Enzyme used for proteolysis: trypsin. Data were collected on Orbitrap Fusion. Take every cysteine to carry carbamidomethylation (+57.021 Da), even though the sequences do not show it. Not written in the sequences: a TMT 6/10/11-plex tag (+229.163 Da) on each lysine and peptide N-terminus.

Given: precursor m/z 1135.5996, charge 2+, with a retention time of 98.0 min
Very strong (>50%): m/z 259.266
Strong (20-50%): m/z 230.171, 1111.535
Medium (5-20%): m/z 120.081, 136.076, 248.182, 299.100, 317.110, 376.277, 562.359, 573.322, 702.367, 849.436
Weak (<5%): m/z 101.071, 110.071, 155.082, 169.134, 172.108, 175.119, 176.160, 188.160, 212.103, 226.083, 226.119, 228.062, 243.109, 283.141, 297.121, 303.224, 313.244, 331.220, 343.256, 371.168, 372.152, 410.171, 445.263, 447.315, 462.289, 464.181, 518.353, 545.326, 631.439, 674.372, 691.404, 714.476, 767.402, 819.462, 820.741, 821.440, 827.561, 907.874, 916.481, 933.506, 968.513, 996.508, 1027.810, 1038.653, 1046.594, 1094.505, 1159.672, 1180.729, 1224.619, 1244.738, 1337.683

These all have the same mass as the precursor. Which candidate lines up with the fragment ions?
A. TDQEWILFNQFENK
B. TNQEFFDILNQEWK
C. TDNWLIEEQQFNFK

B.

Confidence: very high, 99%
Fragment assignments: {"101.07": "imm(Q)", "120.08": "imm(F)", "230.17": "whole tag", "303.22": "a1", "331.22": "b1", "372.15": "NQE internal", "376.28": "y1", "410.17": "FFD internal", "445.26": "b2", "545.33": "a3", "562.36": "y2", "573.32": "b3", "674.37": "y3-NH3", "691.40": "y3", "702.37": "b4", "819.46": "y4", "821.44": "a5", "849.44": "b5", "916.48": "y5-NH3", "933.51": "y5", "968.51": "a6", "996.51": "b6", "1046.59": "y6", "1094.51": "b7-NH3", "1111.54": "b7", "1159.67": "y7", "1224.62": "b8"}